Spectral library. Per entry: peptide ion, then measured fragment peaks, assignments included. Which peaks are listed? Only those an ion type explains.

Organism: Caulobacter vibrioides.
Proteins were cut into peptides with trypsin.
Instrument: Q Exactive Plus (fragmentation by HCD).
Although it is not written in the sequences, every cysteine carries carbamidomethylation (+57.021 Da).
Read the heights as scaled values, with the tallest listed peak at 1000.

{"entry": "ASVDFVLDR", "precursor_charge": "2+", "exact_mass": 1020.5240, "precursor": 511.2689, "peaks": [[72.082, 1000, "imm(V)"], [86.097, 374, "imm(L/I)"], [120.081, 176, "imm(F)"], [131.081, 217, "a2"], [159.076, 229, "b2"], [159.113, 112, "int(SV-CO)"], [175.119, 260, "y1"], [187.107, 54, "int(SV)"], [201.123, 38, "int(LD-CO)"], [215.102, 57, "int(VD)"], [229.118, 48, "int(LD)"], [240.135, 123, "b3-H2O"], [290.147, 37, "y2"], [362.172, 42, "int(VDF)"], [403.228, 183, "y3"], [502.297, 174, "y4"], [649.366, 306, "y5"], [764.394, 552, "y6"], [863.463, 159, "y7"]]}
Reliability: 0.99